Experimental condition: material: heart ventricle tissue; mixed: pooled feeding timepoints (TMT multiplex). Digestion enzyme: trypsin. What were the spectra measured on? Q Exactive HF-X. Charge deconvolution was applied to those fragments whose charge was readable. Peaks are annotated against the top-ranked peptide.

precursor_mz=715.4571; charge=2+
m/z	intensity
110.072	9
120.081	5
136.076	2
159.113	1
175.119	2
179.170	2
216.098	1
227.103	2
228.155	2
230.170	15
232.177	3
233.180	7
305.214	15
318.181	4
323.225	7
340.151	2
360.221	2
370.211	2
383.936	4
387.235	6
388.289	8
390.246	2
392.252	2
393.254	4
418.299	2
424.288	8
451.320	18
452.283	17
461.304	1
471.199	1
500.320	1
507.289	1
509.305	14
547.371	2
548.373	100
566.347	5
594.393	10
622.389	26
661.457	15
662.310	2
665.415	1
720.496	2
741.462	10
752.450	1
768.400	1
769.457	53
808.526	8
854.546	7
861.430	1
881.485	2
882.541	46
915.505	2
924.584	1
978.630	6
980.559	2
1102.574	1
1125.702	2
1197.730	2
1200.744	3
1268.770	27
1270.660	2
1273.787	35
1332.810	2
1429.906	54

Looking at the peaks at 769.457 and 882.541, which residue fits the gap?
Observed difference: 113.084. Matching residue: leucine or isoleucine (L/I). Residue mass: 113.084.

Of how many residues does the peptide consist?
Its length is 7 residues.

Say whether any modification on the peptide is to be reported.
Yes, it carries a TMTpro tag on the N-terminus and a TMTpro tag on K7.

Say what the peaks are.
451.320 is y1, 548.373 is y2, 661.457 is y3, 808.526 is y4, 461.304 is y5^2, 978.630 is y6, 452.283 is b1, 509.305 is b2, 622.389 is b3, 769.457 is b4, 882.541 is b5, 424.288 is a1, 594.393 is a3, 741.462 is a4, 854.546 is a5, 1429.906 is parent, 318.181 is internal GLF, 120.081 is immonium F, 305.214 is tag ion

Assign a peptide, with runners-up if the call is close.
[TMTpro]-FGLFLPK[TMTpro]
Chance of being right: 99%
Alternative assignments: nothing close

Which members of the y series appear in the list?
y1, y2, y3, y4, y5 and y6.

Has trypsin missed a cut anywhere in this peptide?
No missed cleavages.

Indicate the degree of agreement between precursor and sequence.
Error in ppm: +0.5 (calculated m/z 715.4568).

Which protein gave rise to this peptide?
Periaxin (PRX, A0A9F2R1V2), residues 1552 to 1558.